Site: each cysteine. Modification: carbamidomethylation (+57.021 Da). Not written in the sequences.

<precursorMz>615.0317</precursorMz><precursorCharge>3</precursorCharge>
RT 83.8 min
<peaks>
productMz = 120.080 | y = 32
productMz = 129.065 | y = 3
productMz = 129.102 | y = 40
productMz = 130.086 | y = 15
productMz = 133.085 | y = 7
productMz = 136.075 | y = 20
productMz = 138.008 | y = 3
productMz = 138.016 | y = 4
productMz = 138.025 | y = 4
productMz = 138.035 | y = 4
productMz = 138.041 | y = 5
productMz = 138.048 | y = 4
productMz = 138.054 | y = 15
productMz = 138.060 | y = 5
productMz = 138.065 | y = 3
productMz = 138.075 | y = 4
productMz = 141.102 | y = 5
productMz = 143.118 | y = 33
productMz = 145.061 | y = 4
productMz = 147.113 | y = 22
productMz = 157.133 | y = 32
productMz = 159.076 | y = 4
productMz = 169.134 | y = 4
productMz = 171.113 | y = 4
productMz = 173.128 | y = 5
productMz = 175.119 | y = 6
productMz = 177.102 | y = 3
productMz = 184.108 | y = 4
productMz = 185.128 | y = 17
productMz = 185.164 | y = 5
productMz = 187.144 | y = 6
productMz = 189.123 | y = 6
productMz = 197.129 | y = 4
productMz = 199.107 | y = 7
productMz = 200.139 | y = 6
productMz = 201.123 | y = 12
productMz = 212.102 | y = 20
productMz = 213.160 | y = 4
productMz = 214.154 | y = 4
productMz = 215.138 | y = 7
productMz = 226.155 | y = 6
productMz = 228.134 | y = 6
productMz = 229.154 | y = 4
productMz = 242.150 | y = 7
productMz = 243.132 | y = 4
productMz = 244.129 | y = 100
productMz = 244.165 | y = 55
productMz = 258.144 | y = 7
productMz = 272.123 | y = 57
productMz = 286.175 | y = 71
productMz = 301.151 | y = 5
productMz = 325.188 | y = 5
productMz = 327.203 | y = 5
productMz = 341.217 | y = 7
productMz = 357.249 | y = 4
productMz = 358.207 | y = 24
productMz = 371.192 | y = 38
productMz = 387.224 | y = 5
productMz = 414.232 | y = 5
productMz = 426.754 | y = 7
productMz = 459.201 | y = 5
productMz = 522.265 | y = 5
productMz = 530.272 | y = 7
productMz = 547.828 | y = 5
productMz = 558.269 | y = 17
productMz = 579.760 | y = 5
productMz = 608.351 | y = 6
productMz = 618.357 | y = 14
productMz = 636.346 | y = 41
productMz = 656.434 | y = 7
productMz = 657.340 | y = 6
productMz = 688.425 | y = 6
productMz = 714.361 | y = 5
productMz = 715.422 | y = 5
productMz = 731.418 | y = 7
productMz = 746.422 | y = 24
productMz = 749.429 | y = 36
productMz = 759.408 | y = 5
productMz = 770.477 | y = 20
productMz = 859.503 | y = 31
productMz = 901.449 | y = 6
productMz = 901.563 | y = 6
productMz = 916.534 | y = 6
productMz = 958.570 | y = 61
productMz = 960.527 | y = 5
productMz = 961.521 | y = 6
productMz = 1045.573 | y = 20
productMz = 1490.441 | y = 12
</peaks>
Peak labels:
147.11  y1
244.17  y2
357.25  y3
656.43  y6
770.48  y7
547.83  y10 2+
215.14  b2
286.18  b3
636.35  b7
749.43  b8
960.53  b10
129.10  y1-H2O
130.09  y1-NH3
226.16  y2-H2O
197.13  b2-H2O
731.42  b8-H2O
187.14  a2
608.35  a7
301.15  int(NSV)
325.19  int(IPN)
327.20  int(GGVI)
414.23  int(INSV)
Proposed sequence: TIAHGGVIPNINSVLLPK
How sure: very high
Precursor mass error: +0.3 ppm
Precursor neutral mass: 1842.073 Da
Order taken from the database: T1-I2, H4-V7, P9-N10, S13-L15

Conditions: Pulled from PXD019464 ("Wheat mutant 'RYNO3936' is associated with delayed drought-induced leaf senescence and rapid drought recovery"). Organism(s): Triticum aestivum. Experimental condition: material: leaf. Proteolysis: trypsin. Analysis was carried out on Orbitrap Fusion.